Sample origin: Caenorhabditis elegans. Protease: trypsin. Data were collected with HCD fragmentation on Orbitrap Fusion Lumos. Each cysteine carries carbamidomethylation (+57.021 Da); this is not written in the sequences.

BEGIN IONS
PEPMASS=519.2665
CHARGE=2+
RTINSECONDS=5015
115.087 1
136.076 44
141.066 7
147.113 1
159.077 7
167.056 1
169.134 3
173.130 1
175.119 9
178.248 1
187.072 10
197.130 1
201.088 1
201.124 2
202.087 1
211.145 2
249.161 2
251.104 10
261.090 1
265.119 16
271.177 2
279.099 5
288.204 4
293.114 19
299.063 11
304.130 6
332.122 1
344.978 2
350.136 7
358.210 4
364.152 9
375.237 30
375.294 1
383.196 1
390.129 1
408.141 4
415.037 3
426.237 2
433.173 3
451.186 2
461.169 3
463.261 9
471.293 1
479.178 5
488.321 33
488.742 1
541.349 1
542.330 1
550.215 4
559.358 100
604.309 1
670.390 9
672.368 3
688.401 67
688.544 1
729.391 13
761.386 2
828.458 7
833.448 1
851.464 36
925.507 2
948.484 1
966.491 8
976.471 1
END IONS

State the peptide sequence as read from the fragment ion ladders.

Precursor m/z 519.2665, charge 2+, neutral mass 1036.518 Da.

y ladder from the C-terminus, baseline water + proton = 19.018:
y1 175.119: +156.101 = R
y2 288.204: +113.085 = L/I
y3 375.237: +87.033 = S
y4 488.321: +113.084 = L/I
y5 559.358: +71.037 = A
y6 688.401: +129.043 = E
y7 851.464: +163.063 = Y
y8 966.491: +115.027 = D
What is left from the last y ion to MH+: 71.03 = A

The b-ion series, read from the N-terminus, with a start of 1.007 (one proton):
b(n) 187.072: +186.065 = a gap, perhaps W, or A + D, or E + G
b(n) 350.136: +163.064 = Y
b(n) 479.178: +129.042 = E
b(n) 550.215: +71.037 = A

Record: peptide ADYEAISIR, matched; mass 1036.519 Da, calculated. These steps cannot tell L from I.

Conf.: 99%
Peak assignments:
- 175.119: y1
- 288.204: y2
- 375.237: y3
- 488.321: y4
- 559.358: y5
- 688.401: y6
- 851.464: y7
- 426.237: y7 2+
- 966.491: y8
- 187.072: b2
- 350.136: b3
- 479.178: b4
- 550.215: b5
- 271.177: y2-NH3
- 358.210: y3-NH3
- 471.293: y4-NH3
- 541.349: y5-H2O
- 542.330: y5-NH3
- 670.390: y6-H2O
- 833.448: y7-H2O
- 948.484: y8-H2O
- 332.122: b3-H2O
- 461.169: b4-H2O
- 159.077: a2
- 451.186: a4
- 173.130: internal IS-CO
- 201.088: internal EA
- 201.124: internal IS
- 251.104: internal DY-CO
- 265.119: internal YE-CO
- 279.099: internal DY
- 293.114: internal YE
- 364.152: internal YEA
- 390.129: internal DYE-H2O
- 408.141: internal DYE
- 136.076: Imm-Y
Likely interfering peptide: IPVGPETLGR, charge 2, m/z 519.80; its peaks: b2 211.145, y6 672.368, y7 729.391, y8 828.458, y9 925.507